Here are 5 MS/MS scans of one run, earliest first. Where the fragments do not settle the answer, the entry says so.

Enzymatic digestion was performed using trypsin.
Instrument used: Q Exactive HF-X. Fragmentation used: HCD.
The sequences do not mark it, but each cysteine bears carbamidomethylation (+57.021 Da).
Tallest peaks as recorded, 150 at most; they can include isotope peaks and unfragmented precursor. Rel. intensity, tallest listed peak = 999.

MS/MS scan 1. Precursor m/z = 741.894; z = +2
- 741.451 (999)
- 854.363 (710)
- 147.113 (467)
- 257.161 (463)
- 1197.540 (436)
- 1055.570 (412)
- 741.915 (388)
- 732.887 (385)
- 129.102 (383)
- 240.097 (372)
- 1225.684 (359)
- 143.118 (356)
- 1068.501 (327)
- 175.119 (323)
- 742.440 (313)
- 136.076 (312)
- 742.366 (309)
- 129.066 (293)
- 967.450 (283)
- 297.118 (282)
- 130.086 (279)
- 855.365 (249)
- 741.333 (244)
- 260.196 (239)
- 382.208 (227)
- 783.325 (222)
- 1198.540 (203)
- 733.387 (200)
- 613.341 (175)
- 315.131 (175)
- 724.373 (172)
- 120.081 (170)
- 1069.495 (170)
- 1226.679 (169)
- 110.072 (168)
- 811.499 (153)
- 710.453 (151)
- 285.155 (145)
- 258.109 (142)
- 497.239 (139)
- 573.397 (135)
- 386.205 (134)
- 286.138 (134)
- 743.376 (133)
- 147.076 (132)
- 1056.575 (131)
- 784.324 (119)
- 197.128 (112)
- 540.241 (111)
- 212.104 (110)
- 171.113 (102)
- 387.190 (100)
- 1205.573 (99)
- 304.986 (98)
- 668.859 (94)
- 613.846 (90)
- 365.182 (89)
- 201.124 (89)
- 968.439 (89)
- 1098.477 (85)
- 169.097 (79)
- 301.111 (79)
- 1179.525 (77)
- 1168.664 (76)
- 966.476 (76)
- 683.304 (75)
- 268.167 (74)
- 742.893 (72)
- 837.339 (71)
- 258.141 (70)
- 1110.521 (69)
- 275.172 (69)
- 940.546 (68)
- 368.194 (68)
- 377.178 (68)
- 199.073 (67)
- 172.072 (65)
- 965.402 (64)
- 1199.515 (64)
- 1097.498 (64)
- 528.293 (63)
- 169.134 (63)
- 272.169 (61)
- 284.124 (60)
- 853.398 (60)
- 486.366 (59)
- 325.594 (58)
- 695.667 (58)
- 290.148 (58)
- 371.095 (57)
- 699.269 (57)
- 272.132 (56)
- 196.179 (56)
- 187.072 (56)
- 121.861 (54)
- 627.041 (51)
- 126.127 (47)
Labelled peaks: no ion series assigned
Putative IDs: unidentified

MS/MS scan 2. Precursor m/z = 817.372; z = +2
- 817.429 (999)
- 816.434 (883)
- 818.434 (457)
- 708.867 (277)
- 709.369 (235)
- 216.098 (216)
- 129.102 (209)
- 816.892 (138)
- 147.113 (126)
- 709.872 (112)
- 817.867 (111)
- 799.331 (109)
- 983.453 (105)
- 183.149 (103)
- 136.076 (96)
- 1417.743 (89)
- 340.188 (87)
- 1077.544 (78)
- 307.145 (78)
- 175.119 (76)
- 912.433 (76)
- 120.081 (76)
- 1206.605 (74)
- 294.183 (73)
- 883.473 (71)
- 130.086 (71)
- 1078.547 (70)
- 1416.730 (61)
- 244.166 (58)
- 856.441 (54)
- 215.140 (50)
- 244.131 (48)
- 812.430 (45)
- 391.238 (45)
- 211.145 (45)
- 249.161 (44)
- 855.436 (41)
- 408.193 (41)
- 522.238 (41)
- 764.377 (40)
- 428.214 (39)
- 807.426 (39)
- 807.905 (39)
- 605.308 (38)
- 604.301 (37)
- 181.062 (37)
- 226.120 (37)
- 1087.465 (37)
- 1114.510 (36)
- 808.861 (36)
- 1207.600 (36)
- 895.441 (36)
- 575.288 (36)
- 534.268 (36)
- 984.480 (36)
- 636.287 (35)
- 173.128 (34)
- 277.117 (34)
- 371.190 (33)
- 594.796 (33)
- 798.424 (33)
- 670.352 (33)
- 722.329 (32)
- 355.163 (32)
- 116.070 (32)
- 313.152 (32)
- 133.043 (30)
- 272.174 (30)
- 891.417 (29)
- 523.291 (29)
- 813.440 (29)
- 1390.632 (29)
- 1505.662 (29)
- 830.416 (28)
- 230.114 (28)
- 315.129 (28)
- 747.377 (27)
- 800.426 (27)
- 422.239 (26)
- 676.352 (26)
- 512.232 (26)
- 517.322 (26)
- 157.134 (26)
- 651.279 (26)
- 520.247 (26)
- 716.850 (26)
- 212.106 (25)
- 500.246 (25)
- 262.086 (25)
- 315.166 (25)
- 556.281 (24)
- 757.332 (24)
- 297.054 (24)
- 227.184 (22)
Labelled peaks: no ion series assigned
Putative IDs: no reliable match

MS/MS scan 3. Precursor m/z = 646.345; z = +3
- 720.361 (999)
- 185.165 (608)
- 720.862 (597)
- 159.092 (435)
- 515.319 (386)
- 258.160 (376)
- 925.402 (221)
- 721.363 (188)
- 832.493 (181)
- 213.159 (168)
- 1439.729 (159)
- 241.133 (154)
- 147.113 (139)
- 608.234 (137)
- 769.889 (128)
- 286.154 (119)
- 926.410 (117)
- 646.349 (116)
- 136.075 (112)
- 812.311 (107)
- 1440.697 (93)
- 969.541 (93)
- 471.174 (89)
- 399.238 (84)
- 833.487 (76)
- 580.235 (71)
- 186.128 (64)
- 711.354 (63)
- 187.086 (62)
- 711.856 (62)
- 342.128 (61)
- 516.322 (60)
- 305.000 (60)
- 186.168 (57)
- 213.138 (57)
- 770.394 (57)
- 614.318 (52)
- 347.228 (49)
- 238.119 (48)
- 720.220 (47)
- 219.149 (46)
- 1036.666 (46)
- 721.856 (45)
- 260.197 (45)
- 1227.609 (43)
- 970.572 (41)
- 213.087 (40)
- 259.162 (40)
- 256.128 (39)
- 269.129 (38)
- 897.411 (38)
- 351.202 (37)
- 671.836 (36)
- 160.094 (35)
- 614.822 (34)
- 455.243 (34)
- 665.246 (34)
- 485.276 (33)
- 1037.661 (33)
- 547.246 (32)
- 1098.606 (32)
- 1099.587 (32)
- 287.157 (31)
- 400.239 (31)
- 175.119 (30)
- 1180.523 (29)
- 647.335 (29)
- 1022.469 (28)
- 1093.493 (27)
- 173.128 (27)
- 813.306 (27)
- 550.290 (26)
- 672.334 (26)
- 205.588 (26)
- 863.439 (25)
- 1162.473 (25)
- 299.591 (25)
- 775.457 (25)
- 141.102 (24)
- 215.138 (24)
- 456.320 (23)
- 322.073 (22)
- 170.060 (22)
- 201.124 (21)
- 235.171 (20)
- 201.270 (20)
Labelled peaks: no ion series assigned
Putative IDs: no confident match

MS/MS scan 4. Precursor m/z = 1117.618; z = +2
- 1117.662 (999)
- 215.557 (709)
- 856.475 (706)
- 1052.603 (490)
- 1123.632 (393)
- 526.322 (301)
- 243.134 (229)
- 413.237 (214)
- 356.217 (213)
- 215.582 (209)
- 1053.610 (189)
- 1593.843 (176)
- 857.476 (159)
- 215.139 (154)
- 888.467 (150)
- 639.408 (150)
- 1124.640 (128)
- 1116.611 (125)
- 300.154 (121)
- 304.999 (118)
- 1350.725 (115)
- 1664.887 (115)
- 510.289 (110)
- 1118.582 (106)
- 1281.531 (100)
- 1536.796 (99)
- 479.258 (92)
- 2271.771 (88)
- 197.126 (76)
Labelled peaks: 856.475 is y7, 1052.603 is y9, 1123.632 is y10, 1593.843 is y15, 1664.887 is y16, 243.134 is b2, 356.217 is b3, 215.139 is a2, 197.126 is int(PV), 857.476 is y7+i, 1053.610 is y9+i, 1124.640 is y10+i
Putative IDs:
1) ELIITAGGENIAPVPIED(me)QLK	very low
2) ELIITAGGENIAPVPIE(me)DQLK	very low
The peaks do not settle the modification site.

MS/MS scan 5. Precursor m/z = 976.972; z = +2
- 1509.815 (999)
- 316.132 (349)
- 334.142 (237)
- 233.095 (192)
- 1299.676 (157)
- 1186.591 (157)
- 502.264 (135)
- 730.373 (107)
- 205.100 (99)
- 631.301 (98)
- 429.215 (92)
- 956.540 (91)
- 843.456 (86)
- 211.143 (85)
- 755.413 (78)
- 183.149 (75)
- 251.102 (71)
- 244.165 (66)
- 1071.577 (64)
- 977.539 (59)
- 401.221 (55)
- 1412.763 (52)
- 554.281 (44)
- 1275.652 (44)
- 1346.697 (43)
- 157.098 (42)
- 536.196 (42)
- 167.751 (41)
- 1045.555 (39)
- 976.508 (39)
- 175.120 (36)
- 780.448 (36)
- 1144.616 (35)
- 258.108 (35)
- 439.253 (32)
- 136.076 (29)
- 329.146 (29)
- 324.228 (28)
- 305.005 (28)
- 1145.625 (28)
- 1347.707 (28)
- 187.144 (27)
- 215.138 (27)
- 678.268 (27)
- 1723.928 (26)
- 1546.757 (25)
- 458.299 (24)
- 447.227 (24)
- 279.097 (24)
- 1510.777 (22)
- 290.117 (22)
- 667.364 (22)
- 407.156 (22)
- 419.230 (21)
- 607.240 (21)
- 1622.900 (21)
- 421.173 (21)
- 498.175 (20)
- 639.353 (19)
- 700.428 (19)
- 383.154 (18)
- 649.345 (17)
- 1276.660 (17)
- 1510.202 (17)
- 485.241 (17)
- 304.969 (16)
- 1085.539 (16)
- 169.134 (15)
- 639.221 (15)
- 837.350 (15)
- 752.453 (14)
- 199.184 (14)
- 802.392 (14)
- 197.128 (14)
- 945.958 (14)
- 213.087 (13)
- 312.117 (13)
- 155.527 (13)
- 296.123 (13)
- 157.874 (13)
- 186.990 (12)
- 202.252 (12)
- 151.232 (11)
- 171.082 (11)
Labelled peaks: no ion series assigned
Putative IDs: none found